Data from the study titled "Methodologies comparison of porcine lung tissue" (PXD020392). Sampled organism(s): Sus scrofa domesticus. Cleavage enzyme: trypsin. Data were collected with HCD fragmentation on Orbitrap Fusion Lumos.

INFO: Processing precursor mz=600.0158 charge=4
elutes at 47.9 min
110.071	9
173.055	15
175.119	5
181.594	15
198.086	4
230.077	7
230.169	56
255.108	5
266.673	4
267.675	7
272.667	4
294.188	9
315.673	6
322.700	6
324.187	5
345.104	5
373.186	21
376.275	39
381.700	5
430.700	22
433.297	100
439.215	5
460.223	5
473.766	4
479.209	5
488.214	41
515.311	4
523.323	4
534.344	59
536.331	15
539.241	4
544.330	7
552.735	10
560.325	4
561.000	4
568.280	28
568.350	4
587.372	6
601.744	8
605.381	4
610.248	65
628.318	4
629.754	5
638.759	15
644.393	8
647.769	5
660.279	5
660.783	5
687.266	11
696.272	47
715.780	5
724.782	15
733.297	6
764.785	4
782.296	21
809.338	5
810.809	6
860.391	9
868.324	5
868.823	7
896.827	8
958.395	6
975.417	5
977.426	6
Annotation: 433.297: y2, 610.248: b8++, 534.344: y3, 230.169: cleaved tag, 696.272: b10++, 488.214: b6++, 376.275: y1, 430.700: b5++, 373.186: b4++, 782.296: b12++, 638.759: b9++, 724.782: b11++, 173.055: internal-DG, 687.266: b10-H2O++, 552.735: b7++, 294.188: y4-H2O++, 860.391: b5, 896.827: b15++, 644.393: y5-H2O, 868.823: b14++ isotope, 230.077: internal-GDG, 267.675: y3++, 315.673: b3++, 958.395: b6-NH3, 322.700: y5-H2O++, 810.809: b13++, 587.372: y4-H2O, 629.754: b9-H2O++, 715.780: b11-H2O++, 975.417: b6, 479.209: b6-H2O++, 868.324: b14++, 345.104: internal-DGDG, 605.381: y4, 515.311: b2
Peptide matches: {"(+229.16)-ERDDDDEDGDGDGDGATGK(+229.16)": "firm"}
Formula: C87[13C]8H147N25[15N]2O45 | Calculated monoisotopic mass: 2396.0253 Da | Mass error: +3.6 ppm | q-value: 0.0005